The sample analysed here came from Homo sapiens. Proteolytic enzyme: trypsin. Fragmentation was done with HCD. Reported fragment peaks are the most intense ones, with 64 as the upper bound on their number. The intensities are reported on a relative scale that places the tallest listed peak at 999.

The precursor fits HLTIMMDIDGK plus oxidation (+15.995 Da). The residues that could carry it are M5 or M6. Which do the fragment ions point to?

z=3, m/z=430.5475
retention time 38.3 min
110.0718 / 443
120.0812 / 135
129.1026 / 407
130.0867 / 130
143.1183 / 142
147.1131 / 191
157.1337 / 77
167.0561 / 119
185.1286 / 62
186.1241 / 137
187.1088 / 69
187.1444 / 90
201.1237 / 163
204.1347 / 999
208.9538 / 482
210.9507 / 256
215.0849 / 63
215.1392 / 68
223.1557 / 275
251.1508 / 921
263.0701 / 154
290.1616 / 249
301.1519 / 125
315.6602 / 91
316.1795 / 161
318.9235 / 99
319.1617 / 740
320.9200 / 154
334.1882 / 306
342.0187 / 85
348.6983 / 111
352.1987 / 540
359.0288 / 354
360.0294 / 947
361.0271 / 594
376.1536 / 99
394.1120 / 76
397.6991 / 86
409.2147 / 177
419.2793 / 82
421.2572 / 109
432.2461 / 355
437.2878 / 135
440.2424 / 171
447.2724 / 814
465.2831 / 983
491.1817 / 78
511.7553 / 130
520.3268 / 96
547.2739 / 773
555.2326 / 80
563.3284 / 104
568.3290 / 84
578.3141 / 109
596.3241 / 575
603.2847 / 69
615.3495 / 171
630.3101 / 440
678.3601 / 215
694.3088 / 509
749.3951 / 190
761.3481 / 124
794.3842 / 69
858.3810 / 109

Judged by b5 at 596.3241 and y6 at 694.3088, the fit is to M6 and not to M5. Assigned site M6: HLTIMM[Oxidation]DIDGK.

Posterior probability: 0.99
Peak assignments: 147.11 (y1); 204.13 (y2); 319.16 (y3); 432.25 (y4); 547.27 (y5); 694.31 (y6); 251.15 (b2); 352.20 (b3); 465.28 (b4); 596.32 (b5); 858.38 (b7); 129.10 (y1-H2O); 130.09 (y1-NH3); 186.12 (y2-H2O); 187.11 (y2-NH3); 301.15 (y3-H2O); 630.31 (y6-CH4SO); 761.35 (y7-CH4SO); 334.19 (b3-H2O); 447.27 (b4-H2O); 578.31 (b5-H2O); 794.38 (b7-CH4SO); 223.16 (a2); 437.29 (a4); 568.33 (a5); 409.21 (precursor-CH4SO^3); 187.14 (internal-LT-CO); 215.14 (internal-LT); 263.07 (internal-M[Oxidation]D); 376.15 (internal-M[Oxidation]DI); 394.11 (internal-MM[Oxidation]D); 491.18 (internal-M[Oxidation]DID); 110.07 (imm. H)